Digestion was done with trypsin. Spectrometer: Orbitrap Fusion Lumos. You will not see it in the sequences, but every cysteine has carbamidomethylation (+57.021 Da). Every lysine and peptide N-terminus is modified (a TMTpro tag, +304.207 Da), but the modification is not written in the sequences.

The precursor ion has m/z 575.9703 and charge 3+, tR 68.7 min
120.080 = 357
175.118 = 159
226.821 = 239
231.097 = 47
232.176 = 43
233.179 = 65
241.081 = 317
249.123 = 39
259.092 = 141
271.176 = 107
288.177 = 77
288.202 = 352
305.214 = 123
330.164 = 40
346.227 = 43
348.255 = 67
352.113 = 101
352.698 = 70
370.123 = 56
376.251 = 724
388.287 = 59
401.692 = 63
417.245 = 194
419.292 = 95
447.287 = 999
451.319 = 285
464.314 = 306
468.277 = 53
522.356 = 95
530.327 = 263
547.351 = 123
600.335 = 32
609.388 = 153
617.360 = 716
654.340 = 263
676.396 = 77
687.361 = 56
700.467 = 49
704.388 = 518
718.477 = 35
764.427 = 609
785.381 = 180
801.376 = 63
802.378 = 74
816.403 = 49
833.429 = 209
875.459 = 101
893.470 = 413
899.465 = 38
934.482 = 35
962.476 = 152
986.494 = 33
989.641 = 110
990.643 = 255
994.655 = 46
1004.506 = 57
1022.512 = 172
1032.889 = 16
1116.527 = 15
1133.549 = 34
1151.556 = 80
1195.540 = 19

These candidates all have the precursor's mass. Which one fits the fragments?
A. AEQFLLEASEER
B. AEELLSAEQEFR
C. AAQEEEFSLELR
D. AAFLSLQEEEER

C; AAQEEEFSLELR. Tally of matched b and y ions: 2 for A, 2 for B, 14 for C and 3 for D.

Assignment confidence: 99%
Marked peaks: 447.29 b2, 376.25 b1, 617.36 y5, 764.43 y6, 704.39 b4, 893.47 y7, 120.08 Imm-F, 288.20 y2, 241.08 internal-EE-H2O, 530.33 y4, 833.43 b5, 417.25 y3, 1022.51 y8, 175.12 y1, 962.48 b6, 259.09 internal-EE, 305.21 cleaved tag, 547.35 a3, 271.18 y2-NH3, 875.46 y7-H2O, 419.29 a2, 1151.56 y9, 676.40 a4, 348.26 a1, 1004.51 y8-H2O, 687.36 b4-NH3, 816.40 b5-NH3, 231.10 internal-EE-CO, 330.16 internal-SLE, 934.48 a6, 1133.55 y9-H2O, 600.34 y5-NH3